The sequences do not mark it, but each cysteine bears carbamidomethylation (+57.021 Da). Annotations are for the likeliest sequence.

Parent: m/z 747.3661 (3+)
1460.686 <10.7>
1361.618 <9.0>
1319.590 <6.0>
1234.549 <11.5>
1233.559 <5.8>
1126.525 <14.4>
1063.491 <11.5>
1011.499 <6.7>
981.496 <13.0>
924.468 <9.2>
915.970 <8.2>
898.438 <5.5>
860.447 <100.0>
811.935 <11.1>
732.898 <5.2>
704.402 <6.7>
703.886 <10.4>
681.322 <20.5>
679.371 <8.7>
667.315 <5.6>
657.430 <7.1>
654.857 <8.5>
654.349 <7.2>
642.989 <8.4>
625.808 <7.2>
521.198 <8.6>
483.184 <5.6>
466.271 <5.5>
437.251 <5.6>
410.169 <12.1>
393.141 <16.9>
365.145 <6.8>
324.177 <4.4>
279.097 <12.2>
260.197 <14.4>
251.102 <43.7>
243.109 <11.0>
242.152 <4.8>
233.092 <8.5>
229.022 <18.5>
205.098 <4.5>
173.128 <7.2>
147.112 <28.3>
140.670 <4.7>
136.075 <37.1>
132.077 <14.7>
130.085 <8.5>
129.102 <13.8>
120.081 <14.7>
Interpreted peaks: y1 +K (147.112); y2 +I (260.197); y6 (657.430); y11++ (654.349); y12++ +V (703.886); y14++ +SE (811.935); y15++ +P (860.447); y16++ +Q (924.468); y17++ +N (981.496); b2 +N(+0.98)Y (279.097); b3 +N (393.141); b4 +Q (521.198); y1-H2O (129.102); y1-NH3 (130.085); y16-NH3++ (915.970); a2 (251.102); a3 (365.145); int(NQ) (243.109); immonium Y (136.075); y11++ iso1 (654.857)
Candidate sequences:
* N(+0.98)YNQPSEVTDRYDLGQVIK - 0.98
PTMs: deamidation on N1; Elemental formula: C97H150N26O35; Monoisotopic mass: 2239.0757 Da; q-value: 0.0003; Protein: CaM kinase-like vesicle-associated protein (CAMKV, Q8NCB2); Position in protein: 13-31; Neutral mass: 2239.076 Da; Order not fixed by the main ion series: N1-Y2, S6-E7, T9-D13, L14-V17

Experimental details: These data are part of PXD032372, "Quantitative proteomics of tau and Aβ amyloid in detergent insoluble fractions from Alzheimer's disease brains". Sample: Homo sapiens. Conditions of this sample: material: frontal cortex; clinical group: Alzheimer's disease. For digestion, trypsin was used. These are HCD spectra acquired on Orbitrap Eclipse.